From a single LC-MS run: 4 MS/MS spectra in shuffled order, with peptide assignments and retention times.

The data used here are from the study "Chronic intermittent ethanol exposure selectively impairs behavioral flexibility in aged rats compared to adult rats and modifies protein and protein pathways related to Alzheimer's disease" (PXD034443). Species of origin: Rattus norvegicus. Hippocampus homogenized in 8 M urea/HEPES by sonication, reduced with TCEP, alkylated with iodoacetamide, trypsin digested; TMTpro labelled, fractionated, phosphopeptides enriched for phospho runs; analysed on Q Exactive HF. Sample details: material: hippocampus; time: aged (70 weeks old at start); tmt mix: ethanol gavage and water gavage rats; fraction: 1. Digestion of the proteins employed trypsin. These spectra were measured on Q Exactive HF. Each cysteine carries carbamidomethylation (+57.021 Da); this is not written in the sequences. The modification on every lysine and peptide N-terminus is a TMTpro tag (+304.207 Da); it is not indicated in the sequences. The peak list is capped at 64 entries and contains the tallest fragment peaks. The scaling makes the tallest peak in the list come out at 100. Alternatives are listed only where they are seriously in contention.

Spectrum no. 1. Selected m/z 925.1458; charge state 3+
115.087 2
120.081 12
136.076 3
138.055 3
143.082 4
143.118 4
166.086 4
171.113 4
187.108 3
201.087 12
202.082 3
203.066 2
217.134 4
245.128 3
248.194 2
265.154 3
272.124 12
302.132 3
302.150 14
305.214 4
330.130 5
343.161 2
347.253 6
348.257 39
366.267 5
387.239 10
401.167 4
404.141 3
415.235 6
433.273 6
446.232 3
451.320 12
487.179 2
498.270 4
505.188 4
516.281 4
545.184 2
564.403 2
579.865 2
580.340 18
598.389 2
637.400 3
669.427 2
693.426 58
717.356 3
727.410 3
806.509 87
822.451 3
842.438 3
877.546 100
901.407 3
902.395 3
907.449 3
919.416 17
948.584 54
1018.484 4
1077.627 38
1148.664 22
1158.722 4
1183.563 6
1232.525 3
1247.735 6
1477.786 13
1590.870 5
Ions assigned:
ion	m/z
AA-CO internal	115.087
Imm-F	120.081
AA internal	143.082
AV-CO internal	143.118
y1	166.086
AV internal	171.113
AE internal	201.087
SN internal	202.082
SD internal	203.066
PF-CO internal	217.134
PF internal	245.128
y2	265.154
AAE internal	272.124
PFG internal	302.150
cleaved tag	305.214
VDD internal	330.130
AAEA internal	343.161
AVDD internal	401.167
SNSD internal	404.141
IPFG internal	415.235
b1	433.273
PFGIT internal	516.281
b2	580.340
b3	693.426
b4	806.509
b5	877.546
b6	948.584
b7	1077.627
b8	1148.664
y11	1183.563
b9	1247.735
b11	1477.786
b12	1590.870
Likeliest peptide: QFLLAAEAVDDIPFGITSNSDVF
Certainty: 0.99
Next best: n/a
RT (min): 107.8

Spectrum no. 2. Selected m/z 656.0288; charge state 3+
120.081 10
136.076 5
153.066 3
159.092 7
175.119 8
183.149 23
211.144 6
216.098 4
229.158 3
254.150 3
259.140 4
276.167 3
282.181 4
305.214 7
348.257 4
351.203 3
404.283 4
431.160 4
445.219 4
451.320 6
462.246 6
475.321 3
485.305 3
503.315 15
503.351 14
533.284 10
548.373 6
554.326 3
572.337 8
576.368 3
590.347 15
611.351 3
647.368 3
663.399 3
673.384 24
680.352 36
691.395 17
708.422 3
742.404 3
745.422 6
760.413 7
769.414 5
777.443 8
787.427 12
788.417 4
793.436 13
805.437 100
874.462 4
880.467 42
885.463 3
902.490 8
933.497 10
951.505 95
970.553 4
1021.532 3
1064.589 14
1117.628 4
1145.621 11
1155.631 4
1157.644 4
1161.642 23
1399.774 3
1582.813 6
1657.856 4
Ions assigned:
ion	m/z
Imm-F	120.081
Imm-W	159.092
y1	175.119
PI-CO internal	183.149
PI internal	211.144
TN internal	216.098
y2-NH3	259.140
y2	276.167
PIA internal	282.181
cleaved tag	305.214
y3-NH3	445.219
y3	462.246
a2	475.321
b2-H2O	485.305
b2	503.315
y4	533.284
b3-H2O	572.337
b3	590.347
a4	663.399
b4-H2O	673.384
y5	680.352
b4	691.395
a5	777.443
b5-H2O	787.427
b5-NH3	788.417
y6	793.436
b5	805.437
y7	880.467
b6-NH3	885.463
b6	902.490
y8-H2O	933.497
y8	951.505
y9	1064.589
b9-H2O	1155.631
y10	1161.642
Likeliest peptide: PTSTNPIASIFAWTR
Certainty: 0.99
Next best: n/a
RT (min): 98.0

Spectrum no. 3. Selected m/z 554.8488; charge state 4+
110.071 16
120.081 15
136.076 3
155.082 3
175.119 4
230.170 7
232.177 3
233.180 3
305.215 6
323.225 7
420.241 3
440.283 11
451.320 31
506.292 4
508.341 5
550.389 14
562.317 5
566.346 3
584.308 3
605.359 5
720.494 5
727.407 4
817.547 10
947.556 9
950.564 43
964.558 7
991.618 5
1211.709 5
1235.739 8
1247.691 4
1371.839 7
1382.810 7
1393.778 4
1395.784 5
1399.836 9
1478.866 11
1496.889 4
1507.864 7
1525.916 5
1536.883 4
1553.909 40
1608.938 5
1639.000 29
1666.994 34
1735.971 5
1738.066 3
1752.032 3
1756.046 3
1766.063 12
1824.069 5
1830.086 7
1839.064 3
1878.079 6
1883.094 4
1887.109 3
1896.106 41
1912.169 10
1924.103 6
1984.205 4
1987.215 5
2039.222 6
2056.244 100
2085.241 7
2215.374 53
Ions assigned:
ion	m/z
Imm-F	120.081
cleaved tag	305.215
y1	451.320
y2	550.389
y4	720.494
y5	817.547
b3-NH3	991.618
b5-NH3	1235.739
a6	1371.839
b6-NH3	1382.810
b6	1399.836
b7-H2O	1478.866
b7	1496.889
a8	1525.916
b8-NH3	1536.883
b8	1553.909
a9	1639.000
b9	1666.994
a10	1738.066
b10	1766.063
Likeliest peptide: KDRPFFPGLVK
Certainty: 0.95
Next best: n/a
RT (min): 60.5

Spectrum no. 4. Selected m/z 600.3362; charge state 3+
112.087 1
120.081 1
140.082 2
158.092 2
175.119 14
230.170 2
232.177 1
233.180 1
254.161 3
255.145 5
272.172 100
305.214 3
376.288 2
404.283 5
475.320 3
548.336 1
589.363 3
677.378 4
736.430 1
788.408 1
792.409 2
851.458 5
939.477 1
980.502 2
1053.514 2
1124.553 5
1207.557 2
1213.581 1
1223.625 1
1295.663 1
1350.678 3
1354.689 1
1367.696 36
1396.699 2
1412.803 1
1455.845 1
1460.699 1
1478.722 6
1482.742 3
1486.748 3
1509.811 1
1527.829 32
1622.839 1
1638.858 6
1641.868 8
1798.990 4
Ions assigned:
ion	m/z
Imm-R-NH3	112.087
Imm-F	120.081
y1-NH3	158.092
y1	175.119
y2-H2O	254.161
y2-NH3	255.145
y2	272.172
cleaved tag	305.214
a1	376.288
b1	404.283
b2	475.320
KD internal	548.336
b3	589.363
DEK internal	677.378
b4	736.430
DEKD internal	792.409
b5	851.458
b6	980.502
b7	1412.803
b8-H2O	1509.811
b8	1527.829
precursor	1798.990
Likeliest peptide: VANFDEKDPR
Certainty: 0.99
Next best: n/a
RT (min): 42.3